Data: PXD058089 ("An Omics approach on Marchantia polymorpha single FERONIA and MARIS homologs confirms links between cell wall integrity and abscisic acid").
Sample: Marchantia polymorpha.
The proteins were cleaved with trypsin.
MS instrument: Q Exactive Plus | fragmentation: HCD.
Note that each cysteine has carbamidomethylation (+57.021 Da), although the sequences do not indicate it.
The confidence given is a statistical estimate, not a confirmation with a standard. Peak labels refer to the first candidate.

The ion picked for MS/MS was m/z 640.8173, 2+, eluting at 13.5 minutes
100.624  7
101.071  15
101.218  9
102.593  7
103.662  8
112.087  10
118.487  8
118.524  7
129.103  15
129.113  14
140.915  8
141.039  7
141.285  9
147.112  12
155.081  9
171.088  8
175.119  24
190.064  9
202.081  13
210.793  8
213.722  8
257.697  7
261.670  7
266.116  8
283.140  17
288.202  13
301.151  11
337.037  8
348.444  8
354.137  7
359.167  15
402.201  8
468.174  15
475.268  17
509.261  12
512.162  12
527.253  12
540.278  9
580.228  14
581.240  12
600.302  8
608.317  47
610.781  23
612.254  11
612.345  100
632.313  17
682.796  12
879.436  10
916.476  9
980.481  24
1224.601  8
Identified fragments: [(175.119, "y1"), (879.436, "y7"), (980.481, "y8"), (540.278, "y9(2+)"), (202.081, "b2"), (301.151, "b3"), (402.201, "b4"), (283.140, "b3-H2O"), (632.313, "precursor-NH3(2+)"), (112.087, "Imm-R-NH3"), (129.113, "Imm-R")]
Best candidate: NSVTSM(+15.99)ENVKR
Confidence: 0.90
Elemental formula: C50H89N17O20S
Monoisotopic mass: 1279.6190 Da
Error: +0.8 ppm
Protein match: FAD-binding PCMH-type domain-containing protein (MARPO_0013s0153, A0A2R6XIP6)
Protein positions: 1420-1430